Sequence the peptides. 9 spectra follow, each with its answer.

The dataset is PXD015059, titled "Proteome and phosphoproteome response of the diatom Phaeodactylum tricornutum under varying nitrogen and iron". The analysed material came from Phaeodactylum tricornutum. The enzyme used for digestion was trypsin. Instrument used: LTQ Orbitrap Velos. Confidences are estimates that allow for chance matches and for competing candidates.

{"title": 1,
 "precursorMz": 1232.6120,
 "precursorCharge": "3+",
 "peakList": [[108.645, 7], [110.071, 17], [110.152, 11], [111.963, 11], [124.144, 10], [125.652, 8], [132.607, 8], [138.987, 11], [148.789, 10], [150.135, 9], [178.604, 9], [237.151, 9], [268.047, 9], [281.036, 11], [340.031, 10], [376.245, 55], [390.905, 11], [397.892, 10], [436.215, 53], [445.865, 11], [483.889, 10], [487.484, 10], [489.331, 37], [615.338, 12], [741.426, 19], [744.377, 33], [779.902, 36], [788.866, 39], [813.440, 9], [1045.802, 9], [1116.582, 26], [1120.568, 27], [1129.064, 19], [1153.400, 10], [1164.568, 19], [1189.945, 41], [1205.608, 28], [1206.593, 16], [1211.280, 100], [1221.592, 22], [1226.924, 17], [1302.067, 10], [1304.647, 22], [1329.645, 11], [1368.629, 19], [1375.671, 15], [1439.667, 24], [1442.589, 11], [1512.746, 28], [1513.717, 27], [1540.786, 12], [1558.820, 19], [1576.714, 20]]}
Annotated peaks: 436.215 y4, 1120.568 y11, 1221.592 y12 +T, 1368.629 y13 +M(+15.99), 1439.667 y14 +A, 1576.714 y15 +H, 788.866 y15^2, 376.245 b1 +(+304.21)-A, 489.331 b2 +I, 741.426 b4 +HD, 1116.582 b7 +EFV, 615.338 b8^2 +I, 744.377 b10^2 +EE, 1558.820 b11 +A, 779.902 b11^2, 1129.064 b17^2, 1164.568 b18^2 +A, 1375.671 y14-CH4SO, 1540.786 b11-H2O, 1226.924 p-NH3^3, 110.071 Imm-H
Rank 1: (+304.21)-AIHDEFVIEEALM(+15.99)TTVHAM(+15.99)TATQAVVDSSSR
Probability correct: 90%

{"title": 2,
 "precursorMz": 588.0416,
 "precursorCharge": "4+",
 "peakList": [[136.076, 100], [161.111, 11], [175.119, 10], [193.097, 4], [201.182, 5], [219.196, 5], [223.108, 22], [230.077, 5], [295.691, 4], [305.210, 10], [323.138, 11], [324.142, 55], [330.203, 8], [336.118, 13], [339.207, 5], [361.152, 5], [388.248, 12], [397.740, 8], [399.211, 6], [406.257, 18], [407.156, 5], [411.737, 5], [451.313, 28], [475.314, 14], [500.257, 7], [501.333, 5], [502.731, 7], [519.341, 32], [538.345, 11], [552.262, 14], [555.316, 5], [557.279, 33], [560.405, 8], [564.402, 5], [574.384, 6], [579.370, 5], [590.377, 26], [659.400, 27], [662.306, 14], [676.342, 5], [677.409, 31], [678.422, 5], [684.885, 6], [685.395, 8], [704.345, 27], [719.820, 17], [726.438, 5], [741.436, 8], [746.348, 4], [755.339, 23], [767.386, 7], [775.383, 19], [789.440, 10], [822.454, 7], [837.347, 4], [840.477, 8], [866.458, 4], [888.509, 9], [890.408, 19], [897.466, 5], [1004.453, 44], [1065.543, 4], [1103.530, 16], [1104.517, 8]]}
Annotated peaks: 175.119 y1 +R, 399.211 y3 +SH, 500.257 y4 +T, 557.279 y5 +G, 704.345 y6 +F, 775.383 y7 +A, 890.408 y8 +D, 1004.453 y9 +N, 502.731 y9^2, 1103.530 y10 +V, 552.262 y10^2, 662.306 y12^2 +GY, 719.820 y13^2 +D, 755.339 y14^2 +A, 406.257 b1 +(+304.21)-T, 519.341 b2 +L, 590.377 b3 +A, 677.409 b4 +S, 840.477 b5 +Y, 501.333 b2-H2O, 659.400 b4-H2O, 1065.543 b8-H2O, 230.077 internal-ND, 336.118 internal-DGY, 407.156 internal-YADG, 136.076 Imm-Y, 305.210 intact tag
Rank 1: (+304.21)-TLASYADGYVNDAFGTSHR
Probability correct: 99%

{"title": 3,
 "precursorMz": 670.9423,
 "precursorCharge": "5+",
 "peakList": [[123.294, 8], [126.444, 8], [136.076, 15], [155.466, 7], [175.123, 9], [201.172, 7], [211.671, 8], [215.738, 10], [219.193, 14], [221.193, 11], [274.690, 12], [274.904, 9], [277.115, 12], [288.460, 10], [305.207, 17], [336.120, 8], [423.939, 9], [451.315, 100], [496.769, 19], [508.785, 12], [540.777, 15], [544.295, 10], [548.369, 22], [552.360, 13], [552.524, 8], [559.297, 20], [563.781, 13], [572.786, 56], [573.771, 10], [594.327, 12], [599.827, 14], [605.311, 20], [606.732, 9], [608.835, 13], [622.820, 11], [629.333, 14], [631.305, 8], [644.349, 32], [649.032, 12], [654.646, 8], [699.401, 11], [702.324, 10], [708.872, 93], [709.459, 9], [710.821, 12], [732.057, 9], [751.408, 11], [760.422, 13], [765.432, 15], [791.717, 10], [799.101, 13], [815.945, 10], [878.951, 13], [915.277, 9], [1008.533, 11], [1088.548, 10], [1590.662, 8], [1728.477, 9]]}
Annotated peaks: 451.315 y1 +K(+304.21), 552.360 y2 +T, 699.401 y3 +M(+15.99), 572.786 y7^2, 508.785 b6^2, 559.297 b7^2 +T, 608.835 b8^2 +V, 644.349 b9^2 +A, 708.872 b10^2 +E, 765.432 b11^2 +I, 815.945 b12^2 +T, 563.781 y7-H2O^2, 702.324 y9-NH3^2, 599.827 b8-H2O^2
Rank 1: (+304.21)-AFHENLTVAEITNSVFEPSNM(+15.99)M(+15.99)TK(+304.21)
Probability correct: 90%

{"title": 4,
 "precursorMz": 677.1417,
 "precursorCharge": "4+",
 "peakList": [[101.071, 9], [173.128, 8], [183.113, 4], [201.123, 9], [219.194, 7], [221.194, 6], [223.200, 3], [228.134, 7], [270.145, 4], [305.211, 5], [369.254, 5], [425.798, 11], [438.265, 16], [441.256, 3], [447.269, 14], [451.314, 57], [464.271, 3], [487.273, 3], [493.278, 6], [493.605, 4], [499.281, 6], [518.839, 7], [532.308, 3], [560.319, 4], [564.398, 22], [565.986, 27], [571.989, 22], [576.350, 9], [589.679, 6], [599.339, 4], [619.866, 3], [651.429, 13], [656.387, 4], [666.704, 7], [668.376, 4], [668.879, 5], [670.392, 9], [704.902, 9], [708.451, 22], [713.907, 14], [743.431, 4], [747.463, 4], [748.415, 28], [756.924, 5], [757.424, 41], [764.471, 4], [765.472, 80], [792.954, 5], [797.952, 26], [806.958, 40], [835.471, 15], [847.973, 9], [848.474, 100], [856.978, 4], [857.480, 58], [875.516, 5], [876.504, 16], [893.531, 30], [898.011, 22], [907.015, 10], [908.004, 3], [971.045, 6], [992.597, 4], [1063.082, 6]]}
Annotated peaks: 451.314 y1 +K(+304.21), 564.398 y2 +L, 651.429 y3 +S, 708.451 y4 +G, 765.472 y5 +G, 893.531 y6 +Q, 447.269 y6^2, 992.597 y7 +V, 369.254 b1^2 +(+304.21)-K(+304.21), 425.798 b2^2 +I, 518.839 b3^2 +W, 576.350 b4^2 +D, 619.866 b5^2 +S, 670.392 b6^2 +T, 713.907 b7^2 +S, 757.424 b8^2 +S, 806.958 b9^2 +V, 857.480 b10^2 +T, 907.015 b11^2 +V, 971.045 b12^2 +Q, 747.463 y5-H2O, 875.516 y6-H2O, 876.504 y6-NH3, 438.265 y6-H2O^2, 704.902 b7-H2O^2, 748.415 b8-H2O^2, 797.952 b9-H2O^2, 848.474 b10-H2O^2, 898.011 b11-H2O^2, 173.128 internal-VT-CO, 183.113 internal-VT-H2O, 201.123 internal-VT, 228.134 internal-VQ, 101.071 Imm-Q, 305.211 intact tag
Rank 1: (+304.21)-K(+304.21)IWDSTSSVTVQGGSLK(+304.21)
Probability correct: 99%

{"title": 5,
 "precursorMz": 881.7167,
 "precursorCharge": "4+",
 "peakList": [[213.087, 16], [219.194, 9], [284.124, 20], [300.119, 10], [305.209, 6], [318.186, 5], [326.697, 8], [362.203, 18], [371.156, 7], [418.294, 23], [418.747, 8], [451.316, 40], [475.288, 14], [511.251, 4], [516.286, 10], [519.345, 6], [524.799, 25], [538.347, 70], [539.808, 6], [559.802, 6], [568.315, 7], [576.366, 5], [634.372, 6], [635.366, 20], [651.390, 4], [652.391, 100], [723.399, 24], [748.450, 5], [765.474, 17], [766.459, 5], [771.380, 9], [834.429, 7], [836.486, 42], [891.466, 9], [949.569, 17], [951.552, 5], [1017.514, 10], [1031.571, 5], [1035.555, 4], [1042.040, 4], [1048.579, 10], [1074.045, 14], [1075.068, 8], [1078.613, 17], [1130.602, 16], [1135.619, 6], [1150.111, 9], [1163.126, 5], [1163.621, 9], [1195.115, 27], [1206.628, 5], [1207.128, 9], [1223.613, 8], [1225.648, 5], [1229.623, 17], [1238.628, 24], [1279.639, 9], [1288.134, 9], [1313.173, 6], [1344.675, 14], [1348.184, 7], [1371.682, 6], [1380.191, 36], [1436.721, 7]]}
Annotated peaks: 451.316 y1 +K(+304.21), 538.347 y2 +S, 652.391 y3 +N, 326.697 y3^2, 765.474 y4 +L, 951.552 y6 +DA, 1048.579 y7 +P, 524.799 y7^2, 1135.619 y8 +S, 568.315 y8^2, 1035.555 y16^2, 1150.111 y18^2 +DN, 1223.613 y19^2 +M(+15.99), 1288.134 y20^2 +E, 418.294 b1 +(+304.21)-I, 519.345 b2 +T, 576.366 b3 +G, 723.399 b4 +M(+15.99), 836.486 b5 +L, 949.569 b6 +L, 1078.613 b7 +E, 1225.648 b8 +M(+15.99), 1017.514 b15^2, 1074.045 b16^2 +L, 1130.602 b17^2 +L, 1195.115 b18^2 +E, 1238.628 b19^2 +S, 1344.675 b21^2 +PD, 1380.191 b22^2 +A, 1436.721 b23^2 +L, 634.372 y3-H2O, 635.366 y3-NH3, 318.186 y3-NH3^2, 748.450 y4-NH3, 1031.571 y7-NH3, 516.286 y7-NH3^2, 559.802 y8-NH3^2, 1279.639 y20-NH3^2, 1229.623 b19-H2O^2, 1371.682 b22-NH3^2, 213.087 internal-PD, 284.124 internal-PDA, 300.119 internal-SPD, 371.156 internal-SPDA, 511.251 internal-PDALN, 305.209 intact tag
Rank 1: (+304.21)-ITGM(+15.99)LLEM(+15.99)DNSELLHLLESPDALNSK(+304.21)
Probability correct: 99%

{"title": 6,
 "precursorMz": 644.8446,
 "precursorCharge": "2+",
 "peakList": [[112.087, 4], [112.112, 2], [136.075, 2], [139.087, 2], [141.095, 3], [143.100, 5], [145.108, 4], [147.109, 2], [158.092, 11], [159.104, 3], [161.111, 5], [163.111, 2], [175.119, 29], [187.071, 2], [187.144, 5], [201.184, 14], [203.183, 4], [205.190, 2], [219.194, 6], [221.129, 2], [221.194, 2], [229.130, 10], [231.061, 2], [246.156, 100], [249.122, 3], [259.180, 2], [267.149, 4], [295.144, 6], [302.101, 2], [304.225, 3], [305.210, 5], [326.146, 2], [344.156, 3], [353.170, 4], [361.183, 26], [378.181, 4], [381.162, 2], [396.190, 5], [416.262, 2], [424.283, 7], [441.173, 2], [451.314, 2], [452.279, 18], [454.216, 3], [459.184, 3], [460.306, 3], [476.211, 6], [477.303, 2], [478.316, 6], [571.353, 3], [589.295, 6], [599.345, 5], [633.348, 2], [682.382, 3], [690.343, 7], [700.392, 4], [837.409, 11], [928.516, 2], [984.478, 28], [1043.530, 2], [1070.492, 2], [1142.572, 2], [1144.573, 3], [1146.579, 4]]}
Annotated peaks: 175.119 y1 +R, 246.156 y2 +A, 361.183 y3 +D, 476.211 y4 +D, 589.295 y5 +I, 690.343 y6 +T, 837.409 y7 +F, 452.279 b1 +(+304.21)-F, 599.345 b2 +F, 700.392 b3 +T, 928.516 b5 +ID, 1043.530 b6 +D, 158.092 y1-NH3, 229.130 y2-NH3, 344.156 y3-NH3, 459.184 y4-NH3, 682.382 b3-H2O, 424.283 a1, 571.353 a2, 187.071 internal-DA, 221.129 internal-FT-CO, 231.061 internal-DD, 249.122 internal-FT, 302.101 internal-DDA, 112.087 Imm-R-NH3, 305.210 intact tag
Rank 1: (+304.21)-FFTIDDAR
Probability correct: 99%

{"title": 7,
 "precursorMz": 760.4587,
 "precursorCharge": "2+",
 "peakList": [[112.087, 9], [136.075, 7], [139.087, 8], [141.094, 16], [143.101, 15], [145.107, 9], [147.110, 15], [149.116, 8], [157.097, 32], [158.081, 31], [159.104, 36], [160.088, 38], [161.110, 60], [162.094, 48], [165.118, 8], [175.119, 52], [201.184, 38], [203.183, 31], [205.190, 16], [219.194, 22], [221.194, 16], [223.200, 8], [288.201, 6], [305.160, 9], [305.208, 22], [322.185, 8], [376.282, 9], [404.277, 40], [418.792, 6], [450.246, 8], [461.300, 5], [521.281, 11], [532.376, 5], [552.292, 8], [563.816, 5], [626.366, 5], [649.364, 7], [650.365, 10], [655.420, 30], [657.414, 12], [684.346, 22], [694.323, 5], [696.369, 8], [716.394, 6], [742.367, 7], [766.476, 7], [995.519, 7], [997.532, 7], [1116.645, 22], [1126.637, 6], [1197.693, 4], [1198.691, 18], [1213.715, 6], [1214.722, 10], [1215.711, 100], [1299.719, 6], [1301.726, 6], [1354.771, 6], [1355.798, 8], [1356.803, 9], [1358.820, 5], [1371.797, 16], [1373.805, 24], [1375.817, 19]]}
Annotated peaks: 175.119 y1 +R, 322.185 y2 +F, 450.246 y3 +Q, 521.281 y4 +A, 684.346 y5 +Y, 1116.645 y6 +K(+304.21), 404.277 b1 +(+304.21)-V, 305.160 y2-NH3, 376.282 a1, 112.087 Imm-R-NH3, 136.075 Imm-Y
Rank 1: (+304.21)-VK(+304.21)YAQFR
Probability correct: 99%

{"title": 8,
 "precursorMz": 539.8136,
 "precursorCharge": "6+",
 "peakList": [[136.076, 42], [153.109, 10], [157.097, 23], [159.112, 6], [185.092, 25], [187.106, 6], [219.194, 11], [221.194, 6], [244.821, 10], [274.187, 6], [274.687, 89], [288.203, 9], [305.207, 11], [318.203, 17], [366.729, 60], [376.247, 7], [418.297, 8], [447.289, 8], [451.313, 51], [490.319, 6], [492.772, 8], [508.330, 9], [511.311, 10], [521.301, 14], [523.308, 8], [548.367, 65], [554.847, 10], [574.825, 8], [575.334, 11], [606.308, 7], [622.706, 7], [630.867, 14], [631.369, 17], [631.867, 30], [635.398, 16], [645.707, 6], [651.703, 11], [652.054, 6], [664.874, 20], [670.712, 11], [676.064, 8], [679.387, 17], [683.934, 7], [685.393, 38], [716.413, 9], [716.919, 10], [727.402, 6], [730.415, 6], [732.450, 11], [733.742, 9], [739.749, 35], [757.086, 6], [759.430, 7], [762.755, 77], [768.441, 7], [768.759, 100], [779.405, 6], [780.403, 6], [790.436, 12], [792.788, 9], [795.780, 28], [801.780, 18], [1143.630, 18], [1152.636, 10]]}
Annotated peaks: 451.313 y1 +K(+304.21), 548.367 y2 +P, 274.687 y2^2, 635.398 y3 +S, 318.203 y3^2, 732.450 y4 +P, 366.729 y4^2, 418.297 b1 +(+304.21)-I, 490.319 b3^2 +K(+304.21)E, 554.847 b4^2 +E, 622.706 b10^3, 651.703 b11^3 +S, 685.393 b12^3 +T, 739.749 b13^3 +Y, 1152.636 b14^2 +S, 768.759 b14^3, 801.780 b15^3 +V, 1143.630 b14-H2O^2, 157.097 internal-PS-CO, 159.112 internal-SV-CO, 185.092 internal-PS, 187.106 internal-SV, 136.076 Imm-Y
Rank 1: (+304.21)-IK(+304.21)EEYPDRILSTYSVVPSPK(+304.21)
Probability correct: 99%

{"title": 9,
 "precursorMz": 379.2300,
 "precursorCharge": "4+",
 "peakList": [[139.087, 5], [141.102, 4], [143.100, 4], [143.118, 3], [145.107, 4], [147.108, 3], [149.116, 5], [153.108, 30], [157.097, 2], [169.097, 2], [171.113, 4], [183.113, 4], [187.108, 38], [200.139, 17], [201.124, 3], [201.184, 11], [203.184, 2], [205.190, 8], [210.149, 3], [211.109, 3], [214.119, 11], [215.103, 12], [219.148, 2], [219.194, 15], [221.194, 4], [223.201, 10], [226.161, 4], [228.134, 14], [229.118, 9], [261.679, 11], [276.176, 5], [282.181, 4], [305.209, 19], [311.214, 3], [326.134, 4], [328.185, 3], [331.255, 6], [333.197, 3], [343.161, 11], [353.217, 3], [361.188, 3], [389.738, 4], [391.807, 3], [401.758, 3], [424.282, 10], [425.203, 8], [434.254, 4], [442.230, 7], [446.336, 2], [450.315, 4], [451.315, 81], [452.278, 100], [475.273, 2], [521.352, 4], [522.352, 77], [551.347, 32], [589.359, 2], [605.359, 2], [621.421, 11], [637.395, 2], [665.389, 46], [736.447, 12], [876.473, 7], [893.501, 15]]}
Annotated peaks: 451.315 y1 +K(+304.21), 226.161 y1^2, 522.352 y2 +A, 261.679 y2^2, 621.421 y3 +V, 311.214 y3^2, 736.447 y4 +D, 452.278 b1 +(+304.21)-F, 551.347 b2 +V, 665.389 b3 +N, 893.501 b5 +LD, 876.473 b5-NH3, 424.282 a1, 637.395 a3, 143.118 internal-VA-CO, 171.113 internal-VA, 187.108 internal-DV-CO, 200.139 internal-NL-CO, 201.124 internal-LD-CO, 214.119 internal-VN, 215.103 internal-DV, 228.134 internal-NL, 229.118 internal-LD, 328.185 internal-LDV, 343.161 internal-NLD, 442.230 internal-VNLD, 305.209 intact tag
Rank 1: (+304.21)-FVNLDVAK(+304.21)
Probability correct: 90%